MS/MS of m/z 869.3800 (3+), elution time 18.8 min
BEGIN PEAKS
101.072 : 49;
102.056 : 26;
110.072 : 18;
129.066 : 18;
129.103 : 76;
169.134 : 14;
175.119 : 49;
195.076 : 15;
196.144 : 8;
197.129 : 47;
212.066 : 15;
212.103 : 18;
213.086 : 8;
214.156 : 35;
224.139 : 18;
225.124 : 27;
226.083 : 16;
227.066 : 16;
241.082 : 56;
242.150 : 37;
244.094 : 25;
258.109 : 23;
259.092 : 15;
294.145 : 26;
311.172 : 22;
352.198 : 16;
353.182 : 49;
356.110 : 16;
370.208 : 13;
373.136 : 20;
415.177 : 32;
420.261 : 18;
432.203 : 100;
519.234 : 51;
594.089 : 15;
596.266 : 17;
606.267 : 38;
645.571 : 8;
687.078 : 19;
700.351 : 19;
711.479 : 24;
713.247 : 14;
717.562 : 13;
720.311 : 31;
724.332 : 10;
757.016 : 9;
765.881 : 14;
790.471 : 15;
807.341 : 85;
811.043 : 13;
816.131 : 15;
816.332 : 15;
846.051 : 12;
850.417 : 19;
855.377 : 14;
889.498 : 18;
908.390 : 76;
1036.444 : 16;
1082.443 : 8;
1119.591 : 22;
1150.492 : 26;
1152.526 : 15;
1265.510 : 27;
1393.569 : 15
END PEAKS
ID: QLQEDQENNLQDNQTSNSSPC[Carbamidomethyl]R picked at isotope +1 (confidence 90%)
Formula: C100H161N35O45S | Explained intensity: 56% | Bond coverage: 13 of 21 | Protein match: PHD finger protein 3 (PHF3, Q92576) | Location: 1596-1617 | Taxon: Homo sapiens
Peak identities: 101.072 [a1], 102.056 [immonium E], 175.119 [y1], 214.156 [a2], 224.139 [b2-H2O], 225.124 [b2-NH3], 242.150 [b2], 244.094 [int. DQ], 258.109 [int. QE], 352.198 [b3-H2O], 353.182 [b3-NH3], 370.208 [b3], 373.136 [int. QED], 415.177 [y3-NH3], 432.203 [y3], 519.234 [y4], 596.266 [b5-H2O], 606.267 [y5], 720.311 [y6], 724.332 [b6-H2O], 807.341 [y7], 908.390 [y8], 1036.444 [y9], 1082.443 [b9-NH3], 1150.492 [y10], 1265.510 [y11], 1393.569 [y12]

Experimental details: Organism of origin: Homo sapiens. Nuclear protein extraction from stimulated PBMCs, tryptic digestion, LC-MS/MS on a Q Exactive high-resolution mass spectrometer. Recorded for this sample: material: peripheral blood mononuclear cells; treatment: inflammatory stimulation; extract: nuclear proteins; method: Q Exactive LC-MS/MS. Protease for the digest: trypsin. Acquired with HCD fragmentation.